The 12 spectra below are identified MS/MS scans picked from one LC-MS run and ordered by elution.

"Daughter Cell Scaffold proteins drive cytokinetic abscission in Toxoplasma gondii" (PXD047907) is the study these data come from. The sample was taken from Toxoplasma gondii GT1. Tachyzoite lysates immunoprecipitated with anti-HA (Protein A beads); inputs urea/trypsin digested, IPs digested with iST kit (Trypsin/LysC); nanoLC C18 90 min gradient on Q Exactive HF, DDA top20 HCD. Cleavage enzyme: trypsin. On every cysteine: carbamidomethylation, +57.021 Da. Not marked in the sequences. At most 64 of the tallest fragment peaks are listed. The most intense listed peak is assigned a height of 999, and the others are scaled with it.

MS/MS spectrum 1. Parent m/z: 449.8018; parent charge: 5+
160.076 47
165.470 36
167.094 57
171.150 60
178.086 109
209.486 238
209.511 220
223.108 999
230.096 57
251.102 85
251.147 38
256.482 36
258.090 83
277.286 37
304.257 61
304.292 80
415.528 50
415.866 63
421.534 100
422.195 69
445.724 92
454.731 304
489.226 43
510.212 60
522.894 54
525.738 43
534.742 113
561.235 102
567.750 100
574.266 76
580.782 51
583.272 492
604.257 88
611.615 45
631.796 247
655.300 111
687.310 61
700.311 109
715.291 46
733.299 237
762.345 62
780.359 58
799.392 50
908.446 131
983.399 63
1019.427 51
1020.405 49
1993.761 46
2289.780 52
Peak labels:
223.108  a2+
230.096  internal PC-CO
251.102  b2+
258.090  internal PC
421.534  y11+++
454.731  y8++
534.742  y9++
583.272  y10++
631.796  y11++
655.300  y6+
687.310  y12-H2O++
908.446  y8+
983.399  b9+
Match: SYGSSKEDEPPCPRPGCGHK
Assignment confidence: very likely
Matched intensity: 51%; Species: Toxoplasma gondii

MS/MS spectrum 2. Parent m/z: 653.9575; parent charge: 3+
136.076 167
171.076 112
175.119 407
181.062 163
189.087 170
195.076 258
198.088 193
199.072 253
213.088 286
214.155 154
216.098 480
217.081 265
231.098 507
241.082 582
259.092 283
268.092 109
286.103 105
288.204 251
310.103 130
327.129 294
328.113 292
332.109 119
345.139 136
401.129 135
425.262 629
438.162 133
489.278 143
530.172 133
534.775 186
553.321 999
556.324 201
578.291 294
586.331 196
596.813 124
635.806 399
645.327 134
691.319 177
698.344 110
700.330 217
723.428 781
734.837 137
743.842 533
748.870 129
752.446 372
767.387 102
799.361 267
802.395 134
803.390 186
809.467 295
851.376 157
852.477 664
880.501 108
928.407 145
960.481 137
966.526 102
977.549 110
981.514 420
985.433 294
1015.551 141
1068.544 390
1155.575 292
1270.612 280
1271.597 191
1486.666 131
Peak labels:
175.119  y1+
189.087  internal ES-CO
198.088  internal SQ-H2O
199.072  internal ES-H2O
216.098  internal SQ
217.081  internal ES
231.098  a2+
241.082  b2-H2O+
259.092  b2+
288.204  y2+
327.129  internal ESQ-H2O
328.113  b3-H2O+
332.109  internal SED
345.139  internal ESQ
425.262  y3+
534.775  y9++
553.321  y4+
578.291  y10++
635.806  y11++
691.319  y12-H2O++
700.330  y12++
723.428  y6+
734.837  y13-H2O++
743.842  y13++
799.361  y14-NH3++
851.376  y15++
852.477  y7+
981.514  y8+
1068.544  y9+
1155.575  y10+
1270.612  y11+
1486.666  y13+
Match: EESQSEDSSEEAVQHLR
Assignment confidence: near certain
Matched intensity: 68%; Species: Toxoplasma gondii

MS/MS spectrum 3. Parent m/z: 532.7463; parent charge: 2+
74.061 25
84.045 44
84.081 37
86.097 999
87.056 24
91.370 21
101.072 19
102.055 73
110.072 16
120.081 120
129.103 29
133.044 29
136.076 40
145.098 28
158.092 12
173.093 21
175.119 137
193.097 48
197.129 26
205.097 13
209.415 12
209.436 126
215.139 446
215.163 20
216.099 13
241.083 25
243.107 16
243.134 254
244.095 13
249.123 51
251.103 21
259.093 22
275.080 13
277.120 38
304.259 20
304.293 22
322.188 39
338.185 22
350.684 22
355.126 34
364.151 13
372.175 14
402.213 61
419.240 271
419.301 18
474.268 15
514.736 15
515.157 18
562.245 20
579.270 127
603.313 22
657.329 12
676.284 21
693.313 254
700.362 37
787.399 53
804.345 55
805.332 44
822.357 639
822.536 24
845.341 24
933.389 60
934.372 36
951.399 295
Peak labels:
84.045  imm E-H2O
86.097  imm L/I
87.056  imm N
102.055  imm E
120.081  imm F
133.044  imm C(cam)
158.092  y1-NH3+
175.119  y1+
215.139  a2+
216.099  internal EN-CO
241.083  internal EE-H2O
243.134  b2+
244.095  internal EN
259.093  internal EE
275.080  internal NC
322.188  y2+
372.175  b3+
402.213  y3-NH3+
419.240  y3+
562.245  y4-NH3+
579.270  y4+
676.284  y5-NH3+
693.313  y5+
804.345  y6-H2O+
805.332  y6-NH3+
822.357  y6+
933.389  y7-H2O+
934.372  y7-NH3+
951.399  y7+
Match: IEENCPFR
Assignment confidence: near certain
Matched intensity: 81%; Species: Toxoplasma gondii

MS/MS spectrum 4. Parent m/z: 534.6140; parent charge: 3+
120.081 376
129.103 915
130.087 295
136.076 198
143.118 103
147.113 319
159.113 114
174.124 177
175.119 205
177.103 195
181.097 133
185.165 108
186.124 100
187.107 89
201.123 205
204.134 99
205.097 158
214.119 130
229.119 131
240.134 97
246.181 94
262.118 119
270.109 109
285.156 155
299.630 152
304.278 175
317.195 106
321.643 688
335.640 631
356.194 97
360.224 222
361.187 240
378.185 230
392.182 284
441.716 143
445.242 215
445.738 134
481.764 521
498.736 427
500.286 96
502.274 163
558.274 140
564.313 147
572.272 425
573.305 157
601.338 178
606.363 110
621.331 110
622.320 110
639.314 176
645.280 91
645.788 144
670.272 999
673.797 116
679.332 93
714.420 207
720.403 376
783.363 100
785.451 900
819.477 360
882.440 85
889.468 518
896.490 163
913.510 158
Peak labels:
120.081  imm F
129.103  y1-H2O+
130.087  y1-NH3+
147.113  y1+
246.181  y2+
335.640  b5++
360.224  y3+
361.187  internal VNF
392.182  b6++
441.716  b7++
498.736  b8++
572.272  b9++
606.363  y5+
670.272  b5+
720.403  y6+
783.363  b6+
819.477  y7+
Match: TRCDHIVNFVNVK
Assignment confidence: near certain
Matched intensity: 42%; Species: Toxoplasma gondii

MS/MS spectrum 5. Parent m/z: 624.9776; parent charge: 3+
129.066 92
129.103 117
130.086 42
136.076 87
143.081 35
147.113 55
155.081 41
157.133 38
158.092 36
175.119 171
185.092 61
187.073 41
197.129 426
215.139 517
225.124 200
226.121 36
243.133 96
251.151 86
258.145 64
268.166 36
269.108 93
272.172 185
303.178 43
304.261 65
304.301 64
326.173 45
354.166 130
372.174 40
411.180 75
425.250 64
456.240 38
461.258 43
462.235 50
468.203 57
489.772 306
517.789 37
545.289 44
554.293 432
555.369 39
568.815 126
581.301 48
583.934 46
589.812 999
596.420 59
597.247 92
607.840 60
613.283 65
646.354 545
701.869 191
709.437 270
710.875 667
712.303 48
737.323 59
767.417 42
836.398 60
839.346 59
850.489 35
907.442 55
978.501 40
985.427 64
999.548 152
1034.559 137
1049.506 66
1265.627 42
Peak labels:
129.103  y1-H2O+
130.086  y1-NH3+
147.113  y1+
258.145  y2-H2O+
269.108  b2+
411.180  b4+
462.235  y3+
468.203  b5+
517.789  y8++
597.247  b6+
839.346  b8+
850.489  y6+
1034.559  y8+
Match: HMAAGENQPSFIKWEK
Assignment confidence: very likely
Matched intensity: 11%

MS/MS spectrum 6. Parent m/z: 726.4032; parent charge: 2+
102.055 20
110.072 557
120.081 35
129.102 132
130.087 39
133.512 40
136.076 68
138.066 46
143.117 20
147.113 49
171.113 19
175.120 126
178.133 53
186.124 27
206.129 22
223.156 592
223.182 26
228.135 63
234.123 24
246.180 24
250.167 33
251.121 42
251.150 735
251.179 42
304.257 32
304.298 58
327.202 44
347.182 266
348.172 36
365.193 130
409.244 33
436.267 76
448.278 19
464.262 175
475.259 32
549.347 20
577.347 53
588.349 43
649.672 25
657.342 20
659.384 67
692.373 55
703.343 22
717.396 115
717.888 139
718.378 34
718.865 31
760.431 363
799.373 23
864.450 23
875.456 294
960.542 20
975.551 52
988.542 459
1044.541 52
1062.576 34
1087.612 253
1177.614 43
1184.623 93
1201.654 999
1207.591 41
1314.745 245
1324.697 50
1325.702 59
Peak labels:
110.072  imm H
175.120  y1+
223.156  a2+
228.135  internal LN
251.150  b2+
327.202  internal LNV
347.182  b3-H2O+
365.193  b3+
436.267  a4+
464.262  b4+
475.259  y4+
549.347  a5+
577.347  b5+
588.349  y5+
659.384  y6+
692.373  b6+
717.396  precursor-H2O++
717.888  precursor-NH3++
760.431  y7+
864.450  b8+
875.456  y8+
988.542  y9+
1087.612  y10+
1184.623  y11-NH3+
1201.654  y11+
1314.745  y12+
Match: HLNVLDTAIQTAR
Assignment confidence: near certain
Matched intensity: 81%; Species: Toxoplasma gondii

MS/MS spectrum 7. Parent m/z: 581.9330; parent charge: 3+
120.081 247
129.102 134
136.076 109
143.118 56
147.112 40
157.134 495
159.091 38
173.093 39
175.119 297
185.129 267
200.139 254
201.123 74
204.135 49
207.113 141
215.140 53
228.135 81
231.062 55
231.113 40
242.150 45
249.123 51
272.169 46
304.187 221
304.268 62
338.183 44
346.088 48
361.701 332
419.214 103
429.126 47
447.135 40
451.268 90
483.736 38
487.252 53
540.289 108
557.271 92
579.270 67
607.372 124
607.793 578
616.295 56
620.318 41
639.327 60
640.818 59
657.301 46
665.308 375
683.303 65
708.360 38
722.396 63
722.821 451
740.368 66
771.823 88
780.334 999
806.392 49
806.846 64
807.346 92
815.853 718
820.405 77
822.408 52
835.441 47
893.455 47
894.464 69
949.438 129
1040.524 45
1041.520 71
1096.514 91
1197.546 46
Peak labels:
120.081  imm F
136.076  imm Y
157.134  a2+
175.119  y1+
185.129  b2+
231.062  internal DD
231.113  internal TF-H2O
249.123  internal TF
304.187  y4++
338.183  y2+
346.088  internal DDD
361.701  y5++
419.214  y6++
447.135  internal DDDT
451.268  y3+
483.736  y7++
557.271  y8++
607.372  y4+
607.793  y9++
665.308  y10++
722.396  y5+
722.821  y11++
771.823  y12-NH3++
780.334  y12++
806.846  y13-H2O++
807.346  y13-NH3++
815.853  y13++
949.438  y7-NH3+
1096.514  y8-NH3+
1197.546  y9-NH3+
Match: LADDDTFEDDRLYR
Assignment confidence: near certain
Matched intensity: 74%; Species: Toxoplasma gondii

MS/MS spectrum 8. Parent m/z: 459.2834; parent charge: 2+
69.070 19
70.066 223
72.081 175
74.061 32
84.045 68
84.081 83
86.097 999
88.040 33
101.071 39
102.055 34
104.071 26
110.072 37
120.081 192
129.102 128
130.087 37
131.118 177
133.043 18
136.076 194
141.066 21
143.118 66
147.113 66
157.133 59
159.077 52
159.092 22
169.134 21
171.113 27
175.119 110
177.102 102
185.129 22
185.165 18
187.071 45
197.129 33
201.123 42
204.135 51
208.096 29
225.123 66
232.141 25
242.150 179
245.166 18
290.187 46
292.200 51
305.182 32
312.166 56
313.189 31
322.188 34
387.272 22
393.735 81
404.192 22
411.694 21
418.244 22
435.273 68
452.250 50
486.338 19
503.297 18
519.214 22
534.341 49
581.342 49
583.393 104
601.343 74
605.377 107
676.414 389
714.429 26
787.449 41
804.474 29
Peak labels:
72.081  imm V
84.045  imm Q-NH3
86.097  imm L/I
101.071  imm Q
120.081  imm F
143.118  internal AV-CO
171.113  internal AV
175.119  y1+
225.123  b2-NH3+
242.150  b2+
313.189  b3+
322.188  y2+
418.244  y3-NH3+
435.273  y3+
534.341  y4+
605.377  y5+
676.414  y6+
787.449  y7-NH3+
804.474  y7+
Match: LQAAVLFR
Assignment confidence: near certain
Matched intensity: 53%; Species: Toxoplasma gondii

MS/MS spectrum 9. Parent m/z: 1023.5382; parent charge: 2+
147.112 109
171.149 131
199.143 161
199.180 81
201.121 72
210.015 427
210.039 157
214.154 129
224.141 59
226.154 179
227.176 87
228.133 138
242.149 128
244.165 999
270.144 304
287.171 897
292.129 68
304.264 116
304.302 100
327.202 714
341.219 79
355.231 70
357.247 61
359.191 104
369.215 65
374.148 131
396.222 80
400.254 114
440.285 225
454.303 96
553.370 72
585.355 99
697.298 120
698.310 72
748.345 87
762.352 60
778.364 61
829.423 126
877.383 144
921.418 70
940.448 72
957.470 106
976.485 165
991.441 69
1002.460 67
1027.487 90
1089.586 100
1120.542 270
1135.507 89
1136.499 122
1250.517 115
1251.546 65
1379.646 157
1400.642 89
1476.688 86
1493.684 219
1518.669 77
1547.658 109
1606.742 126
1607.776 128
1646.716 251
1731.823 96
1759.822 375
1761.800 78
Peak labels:
147.112  y1+
171.149  a2+
199.143  b2+
226.154  y2-H2O+
244.165  y2+
327.202  b3+
341.219  internal VQL
355.231  internal QLL
359.191  y3+
374.148  internal NCV
440.285  b4+
454.303  internal VQLL
553.370  b5+
585.355  y5+
829.423  y7+
940.448  y8-NH3+
1089.586  b9+
1120.542  y9+
1379.646  y11+
1493.684  y12+
Match: VVQLLNCVYQEDLIDPK
Assignment confidence: near certain
Matched intensity: 41%; Species: Toxoplasma gondii

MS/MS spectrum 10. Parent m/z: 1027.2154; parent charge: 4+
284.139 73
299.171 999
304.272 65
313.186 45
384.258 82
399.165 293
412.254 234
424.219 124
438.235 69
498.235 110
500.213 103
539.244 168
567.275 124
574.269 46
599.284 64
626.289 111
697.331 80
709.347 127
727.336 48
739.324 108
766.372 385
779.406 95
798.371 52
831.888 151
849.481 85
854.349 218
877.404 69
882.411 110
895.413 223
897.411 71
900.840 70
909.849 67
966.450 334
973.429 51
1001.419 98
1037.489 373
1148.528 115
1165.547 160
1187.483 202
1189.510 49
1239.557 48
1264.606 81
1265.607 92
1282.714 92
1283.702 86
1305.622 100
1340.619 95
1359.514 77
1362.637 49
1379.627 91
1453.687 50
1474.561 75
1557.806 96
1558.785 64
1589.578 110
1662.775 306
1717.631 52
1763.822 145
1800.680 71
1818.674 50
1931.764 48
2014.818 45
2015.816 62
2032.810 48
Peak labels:
284.139  internal PW
299.171  b3+
384.258  a4+
399.165  internal PWD
412.254  b4+
424.219  y3+
438.235  internal PPSGV
498.235  internal PWDV
500.213  internal TPWD
539.244  y4+
567.275  internal PPSGVE
574.269  y11-H2O++
626.289  internal PWDVQ
697.331  internal PWDVQA
709.347  y6+
766.372  y7+
831.888  y15++
849.481  b9+
877.404  y8-H2O+
882.411  y16++
895.413  y8+
966.450  y9+
1037.489  y10+
1148.528  y11-NH3+
1165.547  y11+
1264.606  y12+
1265.607  b13+
1662.775  y15+
1763.822  y16+
Match: AQVLPPSGVEGDDFGEGDDDQTITPWDVQAAEGGIDYNK
Assignment confidence: very likely
Matched intensity: 66%; Species: Toxoplasma gondii

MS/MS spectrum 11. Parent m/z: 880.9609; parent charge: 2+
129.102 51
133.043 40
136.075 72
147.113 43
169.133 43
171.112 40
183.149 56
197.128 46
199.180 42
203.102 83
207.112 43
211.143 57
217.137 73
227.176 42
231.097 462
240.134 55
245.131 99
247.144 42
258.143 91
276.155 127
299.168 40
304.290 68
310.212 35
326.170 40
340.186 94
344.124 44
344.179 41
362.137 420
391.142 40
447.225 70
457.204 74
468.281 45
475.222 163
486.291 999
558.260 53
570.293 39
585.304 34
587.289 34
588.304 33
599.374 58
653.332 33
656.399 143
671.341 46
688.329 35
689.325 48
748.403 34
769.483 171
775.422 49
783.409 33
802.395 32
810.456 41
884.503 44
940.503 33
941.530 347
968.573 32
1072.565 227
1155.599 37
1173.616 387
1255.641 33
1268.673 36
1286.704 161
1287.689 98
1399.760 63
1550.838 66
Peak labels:
129.102  y1-H2O+
147.113  y1+
171.112  internal LG
183.149  internal LP-CO
199.180  internal LL-CO
203.102  a2+
211.143  internal LP
217.137  internal ML-CO
227.176  internal LL
231.097  b2+
245.131  internal ML
258.143  y2-H2O+
276.155  y2+
340.186  internal PIE
344.124  b3-H2O+
362.137  b3+
447.225  a4+
468.281  y4-H2O+
475.222  b4+
486.291  y4+
570.293  b5-H2O+
588.304  b5+
599.374  y5+
656.399  y6+
671.341  b6-H2O+
769.483  y7+
884.503  y8+
941.530  y9+
1072.565  y10+
1155.599  y11-H2O+
1173.616  y11+
1286.704  y12+
Match: TEMLLTMGDLGLPIEK
Assignment confidence: near certain
Matched intensity: 77%; Species: Toxoplasma gondii

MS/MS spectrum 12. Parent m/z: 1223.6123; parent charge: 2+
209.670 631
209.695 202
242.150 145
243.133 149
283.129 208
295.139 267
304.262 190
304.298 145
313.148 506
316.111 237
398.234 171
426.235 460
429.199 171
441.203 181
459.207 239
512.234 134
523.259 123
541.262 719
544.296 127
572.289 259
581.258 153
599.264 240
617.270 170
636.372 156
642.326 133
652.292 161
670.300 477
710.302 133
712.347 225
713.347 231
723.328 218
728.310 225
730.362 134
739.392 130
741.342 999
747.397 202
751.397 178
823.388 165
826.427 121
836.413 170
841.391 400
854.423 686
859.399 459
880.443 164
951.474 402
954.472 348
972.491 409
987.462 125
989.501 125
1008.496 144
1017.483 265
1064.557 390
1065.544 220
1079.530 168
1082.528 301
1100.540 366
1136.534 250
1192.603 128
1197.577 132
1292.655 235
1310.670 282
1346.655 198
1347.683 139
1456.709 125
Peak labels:
243.133  b2+
283.129  y2+
295.139  internal PSQ-H2O
313.148  internal PSQ
316.111  internal DEA
426.235  internal IPSQ
441.203  b4-H2O+
459.207  b4+
541.262  internal PSQID
544.296  a5+
572.289  b5+
636.372  internal PIPSQI
670.300  internal PSQIDE
712.347  b7-H2O+
730.362  b7+
841.391  b8-H2O+
859.399  b8+
954.472  b9-H2O+
972.491  b9+
1082.528  b10-H2O+
1100.540  b10+
1136.534  y10+
1197.577  b11+
1292.655  b12-H2O+
1310.670  b12+
1346.655  y12+
1456.709  y13-H2O+
Match: IESELGTEIQPIPSQIDEAIYT
Assignment confidence: very likely
Matched intensity: 48%; Species: Toxoplasma gondii